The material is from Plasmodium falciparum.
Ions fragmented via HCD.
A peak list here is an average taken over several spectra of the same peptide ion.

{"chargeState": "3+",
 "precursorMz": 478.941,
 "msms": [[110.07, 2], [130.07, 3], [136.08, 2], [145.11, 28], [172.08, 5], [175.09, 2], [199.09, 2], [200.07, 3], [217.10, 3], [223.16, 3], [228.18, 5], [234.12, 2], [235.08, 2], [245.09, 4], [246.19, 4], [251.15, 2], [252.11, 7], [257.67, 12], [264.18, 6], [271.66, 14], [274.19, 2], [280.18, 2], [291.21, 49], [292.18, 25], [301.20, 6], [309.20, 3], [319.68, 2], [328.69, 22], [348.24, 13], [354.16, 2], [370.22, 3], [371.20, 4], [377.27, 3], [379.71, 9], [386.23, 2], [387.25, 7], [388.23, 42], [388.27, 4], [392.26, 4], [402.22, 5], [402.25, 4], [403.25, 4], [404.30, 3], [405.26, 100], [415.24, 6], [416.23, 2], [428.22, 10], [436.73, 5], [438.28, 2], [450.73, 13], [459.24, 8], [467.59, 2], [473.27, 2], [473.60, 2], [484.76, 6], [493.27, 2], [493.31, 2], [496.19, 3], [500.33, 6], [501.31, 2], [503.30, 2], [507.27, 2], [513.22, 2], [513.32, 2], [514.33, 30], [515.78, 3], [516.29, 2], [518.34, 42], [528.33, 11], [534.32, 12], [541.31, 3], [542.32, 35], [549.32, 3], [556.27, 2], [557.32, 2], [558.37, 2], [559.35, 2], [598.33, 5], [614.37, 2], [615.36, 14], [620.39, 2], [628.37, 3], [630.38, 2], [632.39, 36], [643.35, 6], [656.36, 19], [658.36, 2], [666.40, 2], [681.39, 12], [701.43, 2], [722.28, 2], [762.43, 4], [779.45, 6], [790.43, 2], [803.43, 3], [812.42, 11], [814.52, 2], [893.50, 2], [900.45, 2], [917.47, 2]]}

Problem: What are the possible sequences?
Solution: [iTRAQ4plex]-FIHNFNINK[iTRAQ4plex]
How sure: 0.99

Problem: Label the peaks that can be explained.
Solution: y(1) (291.21); y(3) (518.34); y(4) (632.39); y(5) (779.45); y(6) (893.50); b(1) (292.18); b(2) (405.26); b(3) (542.32); b(3)²⁺ (271.66); b(4) (656.36); b(4)²⁺ (328.69); b(5) (803.43); b(5)²⁺ (402.22); b(6) (917.47); b(6)²⁺ (459.24); b(7)²⁺ (515.78); y(1)-NH3 (274.19); y(2)-NH3 (388.23); y(3)-H2O (500.33); y(3)-NH3 (501.31); y(4)-H2O (614.37); y(4)-NH3 (615.36); y(5)-NH3 (762.43); b(2)-H2O (387.25); b(4)-H2O²⁺ (319.68); b(6)-NH3 (900.45); b(6)-NH3²⁺ (450.73); b(7)-NH3²⁺ (507.27); a(1) (264.18); a(2) (377.27); a(3) (514.33); a(4) (628.37); precursor-NH3³⁺ (473.27); internal IH-CO (223.16); internal IH (251.15); internal HN (252.11); internal HNFN (513.22); Imm-H (110.07); cleaved tag (145.11); precursor-NH3³⁺ isotope (473.60); b(7)²⁺ isotope (516.29)

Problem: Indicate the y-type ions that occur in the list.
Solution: y1, y3, y4, y5 and y6.

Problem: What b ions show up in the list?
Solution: b1, b2, b3, b4, b5, b6 and b7.